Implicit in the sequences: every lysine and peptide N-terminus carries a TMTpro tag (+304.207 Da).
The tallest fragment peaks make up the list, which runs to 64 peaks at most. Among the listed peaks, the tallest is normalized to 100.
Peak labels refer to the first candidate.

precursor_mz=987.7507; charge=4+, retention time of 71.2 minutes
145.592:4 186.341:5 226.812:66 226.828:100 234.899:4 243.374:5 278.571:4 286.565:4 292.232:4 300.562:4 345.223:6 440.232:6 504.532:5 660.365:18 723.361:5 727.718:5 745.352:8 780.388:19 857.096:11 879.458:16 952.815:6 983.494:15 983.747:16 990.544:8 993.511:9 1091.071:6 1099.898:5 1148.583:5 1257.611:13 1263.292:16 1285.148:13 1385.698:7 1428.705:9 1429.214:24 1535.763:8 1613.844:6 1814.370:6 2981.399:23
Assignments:
- y3 +AVR, 345.223
- y15+++, 660.365
- y17++ +SD, 1091.071
- y17+++, 727.718
- y18++ +D, 1148.583
- y20++ +SW, 1285.148
- y20+++, 857.096
- y23++ +SSL, 1428.705
- y23+++, 952.815
- b4, 723.361
- b5 +G, 780.388
- b6 +V, 879.458
- b7 +N, 993.511
- parent-NH3++++, 983.494
- parent-NH3++++ M+1, 983.747
- y23++ M+1, 1429.214
ID: TMDAGVNVSSLSWDSDKRDQTETATLGEAVR - highly likely, 90%
Modifications: only the fixed ones
Formula: C153[13C]14H273N43[15N]4O60S
Error: -2.3 ppm
Share of listed intensity explained: 37%
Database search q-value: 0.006
Protein match: Outer membrane protein (Bd2767, Q6MJK8)
Position in protein: 178-208
Organism: Bdellovibrio bacteriovorus
Stretches of unproven order: T1-A4, S9-L11, S12-W13, S15-D16, K17-E28, A29-R31

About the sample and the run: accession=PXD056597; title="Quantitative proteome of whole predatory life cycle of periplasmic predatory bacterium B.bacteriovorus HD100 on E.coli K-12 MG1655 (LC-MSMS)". Source organism: Bdellovibrio bacteriovorus HD100. The sample was digested using trypsin. Acquisition was done on Orbitrap Fusion Lumos.